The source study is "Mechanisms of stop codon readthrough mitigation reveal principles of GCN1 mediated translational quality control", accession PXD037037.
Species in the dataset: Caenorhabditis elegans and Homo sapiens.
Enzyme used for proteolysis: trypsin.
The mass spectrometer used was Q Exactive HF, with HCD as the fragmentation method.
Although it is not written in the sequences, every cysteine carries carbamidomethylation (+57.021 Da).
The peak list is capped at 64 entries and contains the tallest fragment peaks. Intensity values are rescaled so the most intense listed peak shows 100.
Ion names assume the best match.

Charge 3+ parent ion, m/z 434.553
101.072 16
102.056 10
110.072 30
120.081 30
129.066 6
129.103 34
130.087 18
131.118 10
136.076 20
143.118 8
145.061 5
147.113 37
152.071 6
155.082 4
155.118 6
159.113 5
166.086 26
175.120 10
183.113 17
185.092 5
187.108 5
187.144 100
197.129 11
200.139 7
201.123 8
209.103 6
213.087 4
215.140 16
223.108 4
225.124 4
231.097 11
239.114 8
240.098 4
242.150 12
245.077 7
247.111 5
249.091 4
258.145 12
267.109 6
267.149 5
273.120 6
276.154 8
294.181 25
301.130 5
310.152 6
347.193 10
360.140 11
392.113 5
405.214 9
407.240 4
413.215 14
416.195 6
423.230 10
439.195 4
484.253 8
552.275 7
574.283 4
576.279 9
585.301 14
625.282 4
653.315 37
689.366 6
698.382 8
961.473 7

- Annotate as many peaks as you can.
  147.113 -> y1; 276.154 -> y2; 347.193 -> y3; 484.253 -> y4; 585.301 -> y5; 698.382 -> y6; 247.111 -> b2; 129.103 -> y1-18; 130.087 -> y1-17; 258.145 -> y2-18; 183.113 -> b2-64; 102.056 -> E immonium; 110.072 -> H immonium

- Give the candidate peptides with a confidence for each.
  1) VM[+15.9949]EDLLTHAEK [almost certain, 99%]

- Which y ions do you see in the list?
  y1, y2, y3, y4, y5 and y6.

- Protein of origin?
  Pre-mRNA-splicing factor SPF27 (bcas-2, Q22417, Caenorhabditis elegans), residues 151 to 161.